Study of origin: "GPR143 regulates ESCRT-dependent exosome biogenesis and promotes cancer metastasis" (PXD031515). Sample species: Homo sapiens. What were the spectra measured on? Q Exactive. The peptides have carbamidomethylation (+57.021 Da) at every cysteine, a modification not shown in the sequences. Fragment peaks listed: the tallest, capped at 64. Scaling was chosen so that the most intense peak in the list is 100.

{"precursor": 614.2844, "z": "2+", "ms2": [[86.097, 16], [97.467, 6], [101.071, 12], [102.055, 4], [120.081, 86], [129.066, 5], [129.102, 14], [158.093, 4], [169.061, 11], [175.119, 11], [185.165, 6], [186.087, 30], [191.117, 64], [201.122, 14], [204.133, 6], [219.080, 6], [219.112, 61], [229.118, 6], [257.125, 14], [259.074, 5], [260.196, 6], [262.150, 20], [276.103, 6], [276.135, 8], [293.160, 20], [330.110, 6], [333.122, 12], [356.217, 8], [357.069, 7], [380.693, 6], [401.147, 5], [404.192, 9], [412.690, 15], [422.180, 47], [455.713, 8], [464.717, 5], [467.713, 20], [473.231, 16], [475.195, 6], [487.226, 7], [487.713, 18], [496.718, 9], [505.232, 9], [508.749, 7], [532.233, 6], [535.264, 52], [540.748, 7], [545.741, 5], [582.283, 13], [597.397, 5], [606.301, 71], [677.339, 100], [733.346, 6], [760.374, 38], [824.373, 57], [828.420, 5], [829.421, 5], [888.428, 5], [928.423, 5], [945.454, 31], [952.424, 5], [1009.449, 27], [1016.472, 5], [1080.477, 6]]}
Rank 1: FAGQM[+15.9949]AALCSR
Confidence in the match: confident, 99%
Modified residues: oxidation on M5
Molecular formula: C50H82N16O16S2
Precursor mass error: +0.5 ppm
Share of listed intensity explained: 82%
Bonds covered: 10 of 10
Source protein: Sphingomyelin phosphodiesterase 4 (SMPD4, Q9NXE4)
Protein positions: 758-768
Taxon: Homo sapiens
Observed mass: 1226.554 Da
Labelled peaks: L/I immonium = 86.10, Q immonium = 101.07, F immonium = 120.08, int AG = 129.07, y(1)-NH3 = 158.09, y(1) = 175.12, int GQ = 186.09, a(2) = 191.12, int M[+15.9949]A = 219.08, b(2) = 219.11, int AGQ = 257.13, y(2) = 262.15, int QM[+15.9949] = 276.10, b(3) = 276.14, int GQM[+15.9949] = 333.12, y(7)-CH4SO 2+ = 380.69, b(4) = 404.19, y(7) 2+ = 412.69, y(3) = 422.18, y(8)-H2O 2+ = 467.71, y(9)-CH4SO 2+ = 473.23, b(5)-CH4SO = 487.23, y(9)-NH3 2+ = 496.72, y(9) 2+ = 505.23, y(10)-CH4SO 2+ = 508.75, y(10)-NH3 2+ = 532.23, y(4) = 535.26, y(10) 2+ = 540.75, precursor-CH4SO 2+ = 582.28, y(5) = 606.30, y(6) = 677.34, y(7)-CH4SO = 760.37, y(7) = 824.37, y(8)-CH4SO = 888.43, y(9)-CH4SO = 945.45, y(8) = 952.42, y(9) = 1009.45